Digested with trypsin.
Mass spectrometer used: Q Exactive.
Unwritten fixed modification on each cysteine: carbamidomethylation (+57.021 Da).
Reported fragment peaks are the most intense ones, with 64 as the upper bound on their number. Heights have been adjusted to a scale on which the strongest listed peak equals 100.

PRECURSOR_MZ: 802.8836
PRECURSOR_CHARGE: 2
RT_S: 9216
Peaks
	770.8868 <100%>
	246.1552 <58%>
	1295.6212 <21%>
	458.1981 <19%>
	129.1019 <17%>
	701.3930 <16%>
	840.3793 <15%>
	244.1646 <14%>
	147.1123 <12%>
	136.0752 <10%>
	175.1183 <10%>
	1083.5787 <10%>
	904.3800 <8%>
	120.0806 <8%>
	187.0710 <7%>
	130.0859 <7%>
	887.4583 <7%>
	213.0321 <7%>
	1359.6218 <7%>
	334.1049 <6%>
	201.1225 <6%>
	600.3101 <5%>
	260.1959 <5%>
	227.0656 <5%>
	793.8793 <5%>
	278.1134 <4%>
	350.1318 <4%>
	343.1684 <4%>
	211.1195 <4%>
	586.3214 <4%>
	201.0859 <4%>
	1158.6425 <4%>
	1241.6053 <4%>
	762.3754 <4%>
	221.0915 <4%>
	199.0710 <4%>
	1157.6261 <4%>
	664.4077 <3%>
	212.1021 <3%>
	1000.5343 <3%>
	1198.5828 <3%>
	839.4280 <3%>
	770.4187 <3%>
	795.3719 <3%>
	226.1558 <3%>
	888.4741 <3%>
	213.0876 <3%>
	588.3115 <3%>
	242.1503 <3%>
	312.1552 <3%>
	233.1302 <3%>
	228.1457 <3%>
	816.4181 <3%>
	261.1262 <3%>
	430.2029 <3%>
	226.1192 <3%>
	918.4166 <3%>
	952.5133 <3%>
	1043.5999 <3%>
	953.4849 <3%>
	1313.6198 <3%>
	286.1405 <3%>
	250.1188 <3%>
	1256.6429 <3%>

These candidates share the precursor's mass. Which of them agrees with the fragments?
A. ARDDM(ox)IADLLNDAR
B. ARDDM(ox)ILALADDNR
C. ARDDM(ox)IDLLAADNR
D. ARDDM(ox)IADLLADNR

Final answer: A, ARDDM(ox)IADLLNDAR. Count the b and y ions that match: 12 for A, 6 for B, 6 for C and 10 for D.

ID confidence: 0.90
Fragment annotation:
175.1183	y1
246.1552	y2
588.3115	y5
701.3930	y6
816.4181	y7
887.4583	y8
1000.5343	y9
228.1457	b2
343.1684	b3
458.1981	b4
904.3800	b8
1359.6218	b12
1083.5787	y10-CH4SO
211.1195	b2-NH3
840.3793	b8-CH4SO
1295.6212	b12-CH4SO
430.2029	a4
770.8868	precursor-CH4SO++
793.8793	precursor-H2O++